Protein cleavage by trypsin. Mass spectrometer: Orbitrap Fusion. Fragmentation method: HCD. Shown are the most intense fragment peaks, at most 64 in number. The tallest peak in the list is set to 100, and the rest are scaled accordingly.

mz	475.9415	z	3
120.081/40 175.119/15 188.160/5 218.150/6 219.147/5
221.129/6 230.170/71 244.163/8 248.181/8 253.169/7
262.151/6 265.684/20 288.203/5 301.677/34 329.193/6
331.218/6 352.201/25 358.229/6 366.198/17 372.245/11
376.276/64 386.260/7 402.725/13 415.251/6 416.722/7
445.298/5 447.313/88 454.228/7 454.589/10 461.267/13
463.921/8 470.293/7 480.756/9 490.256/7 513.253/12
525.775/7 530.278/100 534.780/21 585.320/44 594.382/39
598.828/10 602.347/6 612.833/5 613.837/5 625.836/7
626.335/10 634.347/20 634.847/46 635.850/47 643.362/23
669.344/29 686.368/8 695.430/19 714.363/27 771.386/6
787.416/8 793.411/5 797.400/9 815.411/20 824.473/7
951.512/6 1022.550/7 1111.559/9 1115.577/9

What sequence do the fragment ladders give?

The neutral mass calculated from the precursor m/z 475.9415 and charge 3+ is 1424.803 Da.

y series, reading in from the C-terminus, initial value water plus a proton (19.018):
y1 376.276: +357.258 = K(+229.16)
y2 447.313: +71.037 = A
y3 594.382: +147.069 = F
y4 695.430: +101.048 = T
y5 824.473: +129.043 = E
MH+ exceeds the last y ion by 601.34, corresponding to a mass that would fit W + W, after taking off the terminal +229.16

In the b series, reading runs from the N-terminus and begins at a proton (1.007):
b1 331.218: +330.211 = T with the terminal +229.16
b3 602.347: +271.129 = a gap (could be D + R, in either order)

The steps fix [TMT6plex]-T{271.129}ETFAK[TMT6plex], where a mass stands for residues that they leave open.

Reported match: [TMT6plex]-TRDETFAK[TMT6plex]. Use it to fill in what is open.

RD accounts for the 271.129 gap (calc. 271.128).
Peptide mass: 1424.803 Da (calculated).

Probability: 99%
Fragment ions: y(2)+ = 447.31, tag ion = 230.17, y(1)+ = 376.28, b(3)-NH3+ = 585.32, immonium F = 120.08, y(3)+ = 594.38, b(3)++ = 301.68, b(4)-NH3+ = 714.36, b(5)-NH3+ = 815.41, y(4)+ = 695.43, b(4)++ = 366.20, b(2)++ = 244.16, b(6)++ = 490.26, b(2)-NH3+ = 470.29, b(7)++ = 525.78, b(5)++ = 416.72, y(5)+ = 824.47, b(1)+ = 331.22, b(3)+ = 602.35